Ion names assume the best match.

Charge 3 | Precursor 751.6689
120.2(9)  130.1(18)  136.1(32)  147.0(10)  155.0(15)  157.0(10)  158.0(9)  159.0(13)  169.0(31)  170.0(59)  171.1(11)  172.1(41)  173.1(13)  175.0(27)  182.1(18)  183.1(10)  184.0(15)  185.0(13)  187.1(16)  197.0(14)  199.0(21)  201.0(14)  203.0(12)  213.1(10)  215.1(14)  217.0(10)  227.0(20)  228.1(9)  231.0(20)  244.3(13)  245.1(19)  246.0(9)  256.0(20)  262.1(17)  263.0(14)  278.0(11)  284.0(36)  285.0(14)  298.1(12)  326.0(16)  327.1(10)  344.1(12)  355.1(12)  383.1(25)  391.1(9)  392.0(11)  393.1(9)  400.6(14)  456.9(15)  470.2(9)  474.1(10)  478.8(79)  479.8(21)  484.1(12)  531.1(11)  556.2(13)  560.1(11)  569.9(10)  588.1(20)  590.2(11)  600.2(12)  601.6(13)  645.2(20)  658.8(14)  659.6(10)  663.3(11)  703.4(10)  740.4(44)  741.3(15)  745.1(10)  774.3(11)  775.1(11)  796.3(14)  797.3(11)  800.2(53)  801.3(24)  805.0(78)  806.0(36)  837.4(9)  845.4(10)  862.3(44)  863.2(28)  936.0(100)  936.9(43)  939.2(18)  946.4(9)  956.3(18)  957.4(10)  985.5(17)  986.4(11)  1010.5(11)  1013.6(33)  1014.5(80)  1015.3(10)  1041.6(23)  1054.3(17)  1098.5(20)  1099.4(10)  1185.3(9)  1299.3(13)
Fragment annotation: no ion series assigned
Possible identities: no reliable match

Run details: Biological source: Mus musculus. The measurements were made on Orbitrap Fusion Lumos. Fragment tolerance: 0.5 m/z.